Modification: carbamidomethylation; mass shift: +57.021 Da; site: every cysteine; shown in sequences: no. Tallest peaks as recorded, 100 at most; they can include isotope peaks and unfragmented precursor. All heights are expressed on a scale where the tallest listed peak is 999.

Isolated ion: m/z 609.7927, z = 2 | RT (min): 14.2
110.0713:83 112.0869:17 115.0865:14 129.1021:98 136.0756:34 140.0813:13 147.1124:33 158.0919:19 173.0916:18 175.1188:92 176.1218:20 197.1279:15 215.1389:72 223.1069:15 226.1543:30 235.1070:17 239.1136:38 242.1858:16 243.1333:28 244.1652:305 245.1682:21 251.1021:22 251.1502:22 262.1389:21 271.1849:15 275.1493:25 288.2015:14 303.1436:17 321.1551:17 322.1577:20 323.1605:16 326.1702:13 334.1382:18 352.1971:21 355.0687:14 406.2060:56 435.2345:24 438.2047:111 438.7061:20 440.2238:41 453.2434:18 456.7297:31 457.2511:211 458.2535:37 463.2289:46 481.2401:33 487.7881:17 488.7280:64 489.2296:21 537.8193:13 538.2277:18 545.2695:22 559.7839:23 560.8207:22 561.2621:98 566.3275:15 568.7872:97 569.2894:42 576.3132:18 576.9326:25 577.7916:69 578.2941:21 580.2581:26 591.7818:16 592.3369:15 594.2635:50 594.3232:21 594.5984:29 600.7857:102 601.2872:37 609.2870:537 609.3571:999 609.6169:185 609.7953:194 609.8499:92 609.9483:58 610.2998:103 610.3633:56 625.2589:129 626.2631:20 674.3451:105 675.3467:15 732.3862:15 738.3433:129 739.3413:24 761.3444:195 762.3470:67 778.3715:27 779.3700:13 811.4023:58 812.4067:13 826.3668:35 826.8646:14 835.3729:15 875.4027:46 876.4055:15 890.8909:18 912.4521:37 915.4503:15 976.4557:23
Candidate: ELTHLSEM(+15.99)SR, 99%
Theoretical neutral mass: 1217.5710 Da
Matched intensity: 35%
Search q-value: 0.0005
Order not shown by the fragments: E7-S9
Peak labels: 110.0713 imm. H, 112.0869 imm. R-NH3, 158.0919 y1-NH3, 175.1188 y1, 176.1218 y1 M+1, 215.1389 a2, 243.1333 b2, 326.1702 b3-H2O, 352.1971 int. LTH, 406.2060 y7-CH4SO++, 438.2047 y7++, 438.7061 y7++ M+1, 453.2434 a4, 456.7297 y8-CH4SO++, 463.2289 b4-H2O, 481.2401 b4, 488.7280 y8++, 489.2296 y8++ M+1, 538.2277 y4, 545.2695 y9++, 561.2621 y5-CH4SO, 566.3275 a5, 576.3132 b5-H2O, 577.7916 precursor-CH4SO++, 578.2941 precursor-CH4SO++ M+1, 594.3232 b5, 600.7857 precursor-H2O++, 601.2872 precursor-H2O++ M+1, 609.7953 precursor++, 610.2998 precursor++ M+1, 625.2589 y5, 626.2631 y5 M+1, 674.3451 y6-CH4SO, 675.3467 y6-CH4SO M+1, 738.3433 y6, 739.3413 y6 M+1, 811.4023 y7-CH4SO, 812.4067 y7-CH4SO M+1, 875.4027 y7, 876.4055 y7 M+1, 912.4521 y8-CH4SO, 976.4557 y8

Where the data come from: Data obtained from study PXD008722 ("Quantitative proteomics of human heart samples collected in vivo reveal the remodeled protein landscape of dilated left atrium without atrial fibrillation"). The origin of the sample is Homo sapiens. Sample details: material: right atrium biopsy; clinical group: mitral valve regurgitation; fraction: 3. Protein cleavage by trypsin. The fragmentation method was HCD, and the measurements were made on Q Exactive.